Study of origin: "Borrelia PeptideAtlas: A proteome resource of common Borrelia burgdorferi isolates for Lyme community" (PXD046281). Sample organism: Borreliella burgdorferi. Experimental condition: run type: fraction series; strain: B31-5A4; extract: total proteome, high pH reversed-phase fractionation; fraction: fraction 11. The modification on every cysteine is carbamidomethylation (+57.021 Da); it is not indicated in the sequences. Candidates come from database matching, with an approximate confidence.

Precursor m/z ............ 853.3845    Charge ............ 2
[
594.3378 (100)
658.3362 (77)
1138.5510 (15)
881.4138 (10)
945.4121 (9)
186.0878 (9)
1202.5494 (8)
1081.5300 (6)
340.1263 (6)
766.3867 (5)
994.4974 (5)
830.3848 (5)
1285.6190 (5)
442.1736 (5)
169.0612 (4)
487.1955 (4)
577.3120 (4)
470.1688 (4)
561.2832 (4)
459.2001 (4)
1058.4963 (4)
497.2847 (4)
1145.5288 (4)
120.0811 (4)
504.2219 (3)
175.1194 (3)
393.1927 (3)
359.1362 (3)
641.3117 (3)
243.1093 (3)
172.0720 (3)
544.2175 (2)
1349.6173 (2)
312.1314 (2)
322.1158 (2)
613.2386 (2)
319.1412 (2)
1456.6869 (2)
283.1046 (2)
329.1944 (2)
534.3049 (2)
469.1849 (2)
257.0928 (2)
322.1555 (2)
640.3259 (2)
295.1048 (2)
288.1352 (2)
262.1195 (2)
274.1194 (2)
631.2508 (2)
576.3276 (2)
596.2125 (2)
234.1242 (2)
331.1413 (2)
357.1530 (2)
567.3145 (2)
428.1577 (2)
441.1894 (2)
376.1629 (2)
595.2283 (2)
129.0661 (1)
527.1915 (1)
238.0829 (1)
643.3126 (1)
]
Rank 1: GQGNFGSIDGDPPAAM[+15.9949]R, probability 99%
Mods: oxidation on M16; Calculated monoisotopic mass: 1704.7526 Da; Error: +1.1 ppm; Intensity explained: 83%; Bonds covered: 12 of 16
Peak labels: 120.08 -> immonium F; 169.06 -> b(2)-NH3; 172.07 -> internal GN; 175.12 -> y(1); 186.09 -> b(2); 234.12 -> internal NF-CO; 243.11 -> b(3); 262.12 -> internal NF; 319.14 -> internal GNF; 322.16 -> y(2); 329.19 -> y(3)-CH4SO; 340.13 -> b(4)-NH3; 357.15 -> b(4); 376.16 -> y(3)-NH3; 393.19 -> y(3); 487.20 -> b(5)-NH3; 497.28 -> y(5)-CH4SO; 504.22 -> b(5); 544.22 -> b(6)-NH3; 561.28 -> y(5); 594.34 -> y(6)-CH4SO; 631.25 -> b(7)-NH3; 641.31 -> y(6)-NH3; 658.34 -> y(6); 766.39 -> y(8)-CH4SO; 830.38 -> y(8); 881.41 -> y(9)-CH4SO; 945.41 -> y(9); 994.50 -> y(10)-CH4SO; 1058.50 -> y(10); 1081.53 -> y(11)-CH4SO; 1138.55 -> y(12)-CH4SO; 1202.55 -> y(12); 1285.62 -> y(13)-CH4SO; 1349.62 -> y(13); 1456.69 -> y(15)-CH4SO